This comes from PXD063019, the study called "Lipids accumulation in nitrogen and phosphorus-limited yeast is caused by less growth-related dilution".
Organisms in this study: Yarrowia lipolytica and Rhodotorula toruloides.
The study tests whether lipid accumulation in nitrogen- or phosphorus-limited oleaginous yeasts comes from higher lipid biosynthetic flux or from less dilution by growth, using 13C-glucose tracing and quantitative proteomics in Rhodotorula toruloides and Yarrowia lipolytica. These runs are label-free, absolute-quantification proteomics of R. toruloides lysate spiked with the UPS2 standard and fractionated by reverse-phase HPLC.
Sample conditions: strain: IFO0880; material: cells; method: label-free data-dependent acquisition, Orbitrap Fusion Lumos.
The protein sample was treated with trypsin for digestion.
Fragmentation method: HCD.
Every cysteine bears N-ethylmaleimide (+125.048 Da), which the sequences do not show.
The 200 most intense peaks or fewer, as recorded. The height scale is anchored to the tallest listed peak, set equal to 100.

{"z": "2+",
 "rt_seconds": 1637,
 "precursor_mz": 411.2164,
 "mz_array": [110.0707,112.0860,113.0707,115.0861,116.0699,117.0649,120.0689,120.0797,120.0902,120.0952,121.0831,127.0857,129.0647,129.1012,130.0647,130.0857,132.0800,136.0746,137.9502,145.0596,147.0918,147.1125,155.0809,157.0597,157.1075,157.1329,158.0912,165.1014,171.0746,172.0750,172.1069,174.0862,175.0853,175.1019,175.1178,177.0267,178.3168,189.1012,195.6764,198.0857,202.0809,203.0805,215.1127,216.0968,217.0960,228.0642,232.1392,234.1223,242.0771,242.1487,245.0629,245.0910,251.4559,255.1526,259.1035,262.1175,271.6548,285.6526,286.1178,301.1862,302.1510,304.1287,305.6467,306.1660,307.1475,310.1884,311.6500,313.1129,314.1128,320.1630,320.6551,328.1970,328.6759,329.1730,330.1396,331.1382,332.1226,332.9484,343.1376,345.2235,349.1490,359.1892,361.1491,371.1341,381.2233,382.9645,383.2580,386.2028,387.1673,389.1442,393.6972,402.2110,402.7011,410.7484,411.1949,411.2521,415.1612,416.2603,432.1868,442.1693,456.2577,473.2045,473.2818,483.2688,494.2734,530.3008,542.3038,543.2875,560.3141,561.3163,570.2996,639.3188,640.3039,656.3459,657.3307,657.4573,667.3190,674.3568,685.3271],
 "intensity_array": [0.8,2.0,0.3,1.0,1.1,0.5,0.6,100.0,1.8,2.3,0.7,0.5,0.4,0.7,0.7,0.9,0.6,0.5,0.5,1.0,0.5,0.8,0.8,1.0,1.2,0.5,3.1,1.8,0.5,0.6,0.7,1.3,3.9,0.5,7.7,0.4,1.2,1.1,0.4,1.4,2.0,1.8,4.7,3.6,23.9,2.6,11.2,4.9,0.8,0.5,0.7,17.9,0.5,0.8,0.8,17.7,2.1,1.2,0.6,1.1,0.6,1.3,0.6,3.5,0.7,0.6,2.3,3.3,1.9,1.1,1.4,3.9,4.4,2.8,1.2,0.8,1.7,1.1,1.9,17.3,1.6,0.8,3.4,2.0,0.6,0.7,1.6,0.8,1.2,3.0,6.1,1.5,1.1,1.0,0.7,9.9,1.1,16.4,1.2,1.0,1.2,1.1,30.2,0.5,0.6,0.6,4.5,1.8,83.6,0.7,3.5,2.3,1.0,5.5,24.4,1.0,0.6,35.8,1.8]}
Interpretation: FNSGALGR
Match probability: 0.99
Modified residues: none | Calculated mass: 820.4192 Da | Precursor mass error: -1.1 ppm | Matched intensity: 77% | Cleavages seen: 7 of 7 | Source protein: Eukaryotic translation initiation factor 3 subunit C (NIP1, A0A511KBN6) | Position in protein: 934-941 | Order not shown by the fragments: none
What each peak is: 120.0797 (imm F); 560.3141 (y6); 674.3568 (y7); 473.2818 (y5); 657.3307 (y7-NH3); 245.0910 (b2-NH3); 262.1175 (b2); 345.2235 (y3); 416.2603 (y4); 232.1392 (y2); 175.1178 (y1); 656.3459 (y7-H2O); 234.1223 (a2); 215.1127 (y2-NH3); 542.3038 (y6-H2O); 328.6759 (y7-H2O^2); 328.1970 (y3-NH3); 216.0968 (int. SGA); 158.0912 (y1-NH3); 389.1442 (b4-NH3); 271.6548 (y6-H2O^2); 112.0860 (imm R-NH3); 202.0809 (int. NS); 543.2875 (y6-NH3); 332.1226 (b3-NH3); 349.1490 (b3); 402.2110 (prec-H2O^2); 198.0857 (int. SGA-H2O); 174.0862 (int. NS-CO); 157.1075 (y1-H2O); 456.2577 (y5-NH3); 330.1396 (int. NSGA); 402.7011 (prec-NH3^2); 145.0596 (int. SG); 259.1035 (int. NSG); 331.1382 (b3-H2O); 121.0831 (imm F+i); 561.3163 (y6+i); 242.1487 (int. GAL); 117.0649 (int. SG-CO); 129.0647 (int. GA)